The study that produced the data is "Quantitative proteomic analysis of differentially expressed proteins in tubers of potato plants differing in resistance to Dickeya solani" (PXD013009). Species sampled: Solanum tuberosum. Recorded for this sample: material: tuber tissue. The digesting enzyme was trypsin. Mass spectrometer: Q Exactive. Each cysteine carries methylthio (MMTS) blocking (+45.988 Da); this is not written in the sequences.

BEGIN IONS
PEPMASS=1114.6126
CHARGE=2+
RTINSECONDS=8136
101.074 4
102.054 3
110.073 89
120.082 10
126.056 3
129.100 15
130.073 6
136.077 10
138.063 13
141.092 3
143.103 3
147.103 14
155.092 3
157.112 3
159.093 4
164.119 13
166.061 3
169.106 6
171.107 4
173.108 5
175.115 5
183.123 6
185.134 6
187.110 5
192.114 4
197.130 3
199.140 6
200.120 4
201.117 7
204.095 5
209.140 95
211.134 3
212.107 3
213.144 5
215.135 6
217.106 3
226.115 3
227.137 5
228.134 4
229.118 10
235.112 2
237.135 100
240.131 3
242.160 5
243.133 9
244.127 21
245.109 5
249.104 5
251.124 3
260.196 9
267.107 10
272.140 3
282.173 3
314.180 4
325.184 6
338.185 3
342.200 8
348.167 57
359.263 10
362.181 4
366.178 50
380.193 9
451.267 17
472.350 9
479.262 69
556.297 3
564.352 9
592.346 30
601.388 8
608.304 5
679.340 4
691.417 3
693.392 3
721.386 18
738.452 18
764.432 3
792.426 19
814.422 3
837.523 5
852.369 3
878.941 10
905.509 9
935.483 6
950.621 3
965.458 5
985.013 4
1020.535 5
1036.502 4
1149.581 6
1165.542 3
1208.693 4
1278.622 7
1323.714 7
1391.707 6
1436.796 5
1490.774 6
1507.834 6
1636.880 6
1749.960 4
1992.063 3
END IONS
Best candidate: HVEIIEAIDEELVHEIVLK (prob. 0.99)
Modified residues: none
Calculated mass: 2227.2100 Da
Precursor mass error: +0.3 ppm
Precursor neutral mass: 2227.211 Da
Identified fragments: 102.05 E immonium; 110.07 H immonium; 209.14 a2; 229.12 VE internal; 237.14 b2; 243.13 EI internal; 260.20 y2; 267.11 HE internal; 338.19 a3; 342.20 VEI internal; 348.17 b3-H2O; 359.26 y3; 362.18 HEI-H2O internal; 366.18 b3; 380.19 HEI internal; 451.27 a4; 472.35 y4; 479.26 b4; 564.35 a5; 592.35 b5; 601.39 y5; 693.39 a6; 721.39 b6; 738.45 y6; 764.43 a7; 792.43 b7; 814.42 b14(2+); 837.52 y7; 878.94 b15(2+); 905.51 b8; 935.48 b16(2+); 985.01 b17(2+); 1020.54 b9; 1149.58 b10; 1208.69 y10; 1278.62 b11; 1323.71 y11; 1391.71 b12; 1436.80 y12; 1490.77 b13; 1507.83 y13; 1636.88 y14; 1749.96 y15